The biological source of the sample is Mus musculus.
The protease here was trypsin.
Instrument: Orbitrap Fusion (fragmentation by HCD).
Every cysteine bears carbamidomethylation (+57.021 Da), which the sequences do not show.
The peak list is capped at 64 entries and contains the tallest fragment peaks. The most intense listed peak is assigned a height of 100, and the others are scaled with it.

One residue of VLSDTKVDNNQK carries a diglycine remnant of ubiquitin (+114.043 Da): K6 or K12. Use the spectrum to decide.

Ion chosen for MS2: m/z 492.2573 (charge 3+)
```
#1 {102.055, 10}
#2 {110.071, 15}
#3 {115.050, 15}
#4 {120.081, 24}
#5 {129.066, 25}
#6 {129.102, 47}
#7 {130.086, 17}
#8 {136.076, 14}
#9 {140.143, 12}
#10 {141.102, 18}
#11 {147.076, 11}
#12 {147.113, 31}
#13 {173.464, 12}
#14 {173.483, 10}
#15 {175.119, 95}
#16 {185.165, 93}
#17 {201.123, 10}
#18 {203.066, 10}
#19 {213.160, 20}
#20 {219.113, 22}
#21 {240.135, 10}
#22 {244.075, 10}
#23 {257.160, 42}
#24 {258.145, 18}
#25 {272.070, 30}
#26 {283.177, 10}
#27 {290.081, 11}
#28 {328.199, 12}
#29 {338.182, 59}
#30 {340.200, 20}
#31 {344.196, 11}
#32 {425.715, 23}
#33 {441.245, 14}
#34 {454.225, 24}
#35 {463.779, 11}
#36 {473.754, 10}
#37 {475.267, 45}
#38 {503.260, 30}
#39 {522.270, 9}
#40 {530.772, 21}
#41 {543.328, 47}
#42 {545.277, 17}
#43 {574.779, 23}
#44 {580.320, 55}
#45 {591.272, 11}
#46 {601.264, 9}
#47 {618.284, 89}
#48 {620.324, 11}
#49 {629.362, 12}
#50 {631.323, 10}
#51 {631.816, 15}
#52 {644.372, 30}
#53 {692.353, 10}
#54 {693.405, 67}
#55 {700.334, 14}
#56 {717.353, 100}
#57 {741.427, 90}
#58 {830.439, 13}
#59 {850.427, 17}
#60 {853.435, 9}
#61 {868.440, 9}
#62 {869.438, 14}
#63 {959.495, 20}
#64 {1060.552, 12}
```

The residue carrying it is K6: VLSDTK[GG]VDNNQK. It is K6, and not K12, that fits y1 at 147.113, y5 at 618.284 and y6 at 717.353.

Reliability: 90%
Annotation: 717.353 [y6]; 185.165 [a2]; 618.284 [y5]; 129.102 [y1-H2O]; 257.160 [y2-H2O]; 147.113 [y1]; 503.260 [y4]; 530.772 [y8++]; 959.495 [y7]; 213.160 [b2]; 258.145 [y2-NH3]; 130.086 [y1-NH3]